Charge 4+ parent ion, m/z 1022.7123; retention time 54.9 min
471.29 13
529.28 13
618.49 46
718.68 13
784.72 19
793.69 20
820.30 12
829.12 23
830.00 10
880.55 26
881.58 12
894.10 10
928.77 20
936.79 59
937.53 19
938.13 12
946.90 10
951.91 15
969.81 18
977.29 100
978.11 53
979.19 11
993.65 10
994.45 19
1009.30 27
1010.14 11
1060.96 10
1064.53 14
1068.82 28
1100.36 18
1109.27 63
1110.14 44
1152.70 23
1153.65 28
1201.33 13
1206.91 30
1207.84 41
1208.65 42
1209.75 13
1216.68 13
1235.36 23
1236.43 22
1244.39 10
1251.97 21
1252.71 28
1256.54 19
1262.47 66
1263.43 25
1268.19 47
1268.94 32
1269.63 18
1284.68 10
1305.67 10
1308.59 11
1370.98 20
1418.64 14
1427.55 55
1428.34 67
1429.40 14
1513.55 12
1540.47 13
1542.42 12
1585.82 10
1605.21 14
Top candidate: ASQPSPPAQEAGYSTLAQSYTPDHPSELPEEPSSPQER plus a sodium ion in place of a proton (+21.982 Da), site not determined
How sure: 40%
Precursor neutral mass: 4086.820 Da
Matched peaks: 471.29 [b5], 529.28 [y4], 936.79 [b19(2+)], 977.29 [y17(2+)], 993.65 [b10], 1064.53 [b11], 1068.82 [b21(2+)], 1109.27 [y19(2+)], 1152.70 [y20(2+)], 1206.91 [y33(3+)], 1216.68 [y21(2+)], 1251.97 [y22(2+)], 1256.54 [a13], 1268.19 [y35(3+)], 1284.68 [b13], 1308.59 [y23(2+)], 1585.82 [b16]

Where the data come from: organism=Mus musculus. Experimental condition: run type: fraction series; material: brain; extract: whole proteome, in-gel tryptic digest; fraction: 2. Proteins were digested with trypsin. Run on LTQ Orbitrap, fragmented with CID. Fragment tolerance: 0.5 m/z.